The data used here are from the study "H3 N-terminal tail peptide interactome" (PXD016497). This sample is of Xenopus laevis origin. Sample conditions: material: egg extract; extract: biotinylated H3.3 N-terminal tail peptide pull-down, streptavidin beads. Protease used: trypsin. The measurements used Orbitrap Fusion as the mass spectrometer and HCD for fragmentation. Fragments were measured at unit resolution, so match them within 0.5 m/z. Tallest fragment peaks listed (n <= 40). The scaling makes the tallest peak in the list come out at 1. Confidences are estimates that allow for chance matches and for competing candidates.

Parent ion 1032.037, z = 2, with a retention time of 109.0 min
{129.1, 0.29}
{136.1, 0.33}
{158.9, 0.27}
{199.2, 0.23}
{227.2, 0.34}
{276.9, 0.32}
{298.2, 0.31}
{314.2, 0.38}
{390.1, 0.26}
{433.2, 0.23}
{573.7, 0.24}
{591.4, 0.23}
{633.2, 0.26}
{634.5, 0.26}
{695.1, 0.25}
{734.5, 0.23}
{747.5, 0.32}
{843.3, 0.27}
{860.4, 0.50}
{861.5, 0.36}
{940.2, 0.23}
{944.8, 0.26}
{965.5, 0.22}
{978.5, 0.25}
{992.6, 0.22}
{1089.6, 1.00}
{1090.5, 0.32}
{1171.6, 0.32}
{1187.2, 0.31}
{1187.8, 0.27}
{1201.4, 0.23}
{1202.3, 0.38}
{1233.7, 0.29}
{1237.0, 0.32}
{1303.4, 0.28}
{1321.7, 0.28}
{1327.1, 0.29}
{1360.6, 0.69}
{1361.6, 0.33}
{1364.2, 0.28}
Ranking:
- IIAEFEGTITQILEDSQR, 0.99
Mods: none
Formula: C90H147N23O32
Theoretical neutral mass: 2062.0582 Da
Bonds covered: 10 of 17
Observed mass: 2062.059 Da
Stretches of unproven order: E4-E6, T10-Q11, E14-D15, S16-R18
Assignments:
199.2: a_2+
227.2: b_2+
298.2: b_3+
390.1: y_3+
634.5: y_5+
747.5: y_6+
843.3: b_8-H2O+ or y_7-NH3+
860.4: y_7+
861.5: y_7+ isotope
1089.6: y_9+
1090.5: y_9+ isotope
1202.3: y_10+
1303.4: y_11+
1360.6: y_12+
1361.6: y_12+ isotope